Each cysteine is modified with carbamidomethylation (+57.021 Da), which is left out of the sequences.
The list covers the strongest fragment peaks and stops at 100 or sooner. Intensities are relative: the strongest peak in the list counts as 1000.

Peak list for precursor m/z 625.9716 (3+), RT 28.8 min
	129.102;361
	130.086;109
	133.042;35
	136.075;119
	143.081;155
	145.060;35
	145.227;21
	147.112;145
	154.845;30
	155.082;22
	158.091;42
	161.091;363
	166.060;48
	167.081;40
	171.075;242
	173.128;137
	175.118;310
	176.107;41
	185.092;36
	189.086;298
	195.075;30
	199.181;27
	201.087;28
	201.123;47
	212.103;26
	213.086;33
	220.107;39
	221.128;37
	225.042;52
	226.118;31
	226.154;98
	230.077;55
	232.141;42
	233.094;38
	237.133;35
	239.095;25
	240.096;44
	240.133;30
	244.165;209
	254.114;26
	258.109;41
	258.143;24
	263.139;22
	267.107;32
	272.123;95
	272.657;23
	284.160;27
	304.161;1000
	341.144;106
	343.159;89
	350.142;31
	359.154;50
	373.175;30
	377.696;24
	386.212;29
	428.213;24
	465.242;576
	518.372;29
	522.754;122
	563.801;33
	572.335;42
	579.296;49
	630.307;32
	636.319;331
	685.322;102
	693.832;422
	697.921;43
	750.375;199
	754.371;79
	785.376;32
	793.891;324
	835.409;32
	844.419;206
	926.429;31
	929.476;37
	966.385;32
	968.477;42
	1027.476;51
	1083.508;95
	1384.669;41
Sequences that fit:
  TSTSIDNIDGTPVRDER	99%
Protein: Regulation of nuclear pre-mRNA domain-containing protein 2 (RPRD2, Q5VT52); Protein's organism: Homo sapiens; Observed mass: 1874.893 Da
Peak assignments:
  175.12 y1
  304.16 y2
  386.21 y6^2
  929.48 y8
  465.24 y8^2
  522.75 y9^2
  579.30 y10^2
  636.32 y11^2
  693.83 y12^2
  750.38 y13^2
  793.89 y14^2
  844.42 y15^2
  189.09 b2
  158.09 y1-NH3
  377.70 y6-NH3^2
  1027.48 y9-NH3
  685.32 y12-NH3^2
  785.38 y14-NH3^2
  835.41 y15-H2O^2
  171.08 b2-H2O
  272.12 b3-H2O
  359.15 b4-H2O
  161.09 a2
  173.13 int. SI-CO
  201.12 int. SI
  230.08 int. DN
  343.16 int. IDN

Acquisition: The analysed material came from Homo sapiens. The sample: clinical group: rheumatoid arthritis; material: CD4+ T cells; treatment: tocilizumab; time: 4 months; method: LC-MS/MS Q Exactive. Fragmented by HCD.